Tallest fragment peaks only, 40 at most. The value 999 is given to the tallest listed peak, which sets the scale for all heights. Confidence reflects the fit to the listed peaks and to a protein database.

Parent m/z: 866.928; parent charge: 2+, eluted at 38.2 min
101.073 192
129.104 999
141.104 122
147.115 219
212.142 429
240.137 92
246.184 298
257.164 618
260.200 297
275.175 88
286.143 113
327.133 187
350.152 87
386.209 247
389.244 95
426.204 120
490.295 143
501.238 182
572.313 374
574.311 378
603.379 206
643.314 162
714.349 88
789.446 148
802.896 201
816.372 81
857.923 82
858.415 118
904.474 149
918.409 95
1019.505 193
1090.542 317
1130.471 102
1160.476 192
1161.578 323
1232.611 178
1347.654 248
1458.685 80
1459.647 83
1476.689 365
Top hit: [+57.0215]-AKEDAAADDADLTELK
Posterior probability: 85%
Modifications: carbamidomethylation on the N-terminus; Chemical formula: C71H117N19O31; Cleavages seen: 14 of 15; Source protein: Chaperone protein DnaK (dnaK, A0A9Q3XUY8); Residues: 546-561; Observed mass: 1731.841 Da
What each peak is: 147.115 = y1 | 260.200 = y2 | 389.244 = y3 | 490.295 = y4 | 603.379 = y5 | 789.446 = y7 | 904.474 = y8 | 1019.505 = y9 | 1090.542 = y10 | 1161.578 = y11 | 1232.611 = y12 | 1347.654 = y13 | 1476.689 = y14 | 802.896 = y15++ | 257.164 = b2 | 386.209 = b3 | 501.238 = b4 | 643.314 = b6 | 714.349 = b7 | 1130.471 = b11 | 129.104 = y1-H2O | 1458.685 = y14-H2O | 240.137 = b2-NH3 | 101.073 = a1 | 857.923 = p-H2O++ | 858.415 = p-NH3++

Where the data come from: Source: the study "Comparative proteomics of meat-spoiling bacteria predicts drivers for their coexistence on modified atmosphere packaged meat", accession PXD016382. Experimental condition: material: bacterial cells; medium: meat simulation medium; time: exponential growth phase. Digestion was done with trypsin. MS2 spectra: HCD, acquired on Q Exactive HF-X.